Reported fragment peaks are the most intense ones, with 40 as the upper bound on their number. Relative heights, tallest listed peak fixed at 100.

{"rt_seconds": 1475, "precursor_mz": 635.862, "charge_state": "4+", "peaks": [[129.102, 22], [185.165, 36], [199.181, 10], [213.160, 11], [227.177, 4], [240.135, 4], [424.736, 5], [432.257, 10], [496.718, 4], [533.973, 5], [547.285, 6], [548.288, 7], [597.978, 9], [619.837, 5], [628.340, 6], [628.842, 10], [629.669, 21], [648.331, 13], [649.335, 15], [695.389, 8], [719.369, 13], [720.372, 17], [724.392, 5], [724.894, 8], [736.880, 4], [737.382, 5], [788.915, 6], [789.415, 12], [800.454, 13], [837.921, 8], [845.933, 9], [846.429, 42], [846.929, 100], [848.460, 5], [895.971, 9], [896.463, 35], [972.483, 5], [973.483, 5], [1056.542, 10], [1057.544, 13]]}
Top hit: IIEKQTVEPIIEFKEEPKIEK - 60%
Peak annotations:
mz,ion
129.10,y1-H2O
199.18,a2
227.18,b2
533.97,y13+++
695.39,y11++
800.45,y13++
Another precursor seems to contribute: LVDEARELEKATDAVSR/3 at m/z 634.67, with b2 213.16, y4 432.26, y5 547.29, y6 648.33, y7 719.37

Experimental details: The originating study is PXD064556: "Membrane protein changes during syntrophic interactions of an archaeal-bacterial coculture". The study covers Nitratidesulfovibrio vulgaris str. Hildenborough and Methanococcus maripaludis S2. Experimental condition: treatment: monoculture; material: whole cells; medium: CCMA medium, anaerobic, 37 °C; time: stationary phase. Proteins were proteolysed with trypsin. Instrument used: Orbitrap Exploris 480. Fragmentation used: HCD.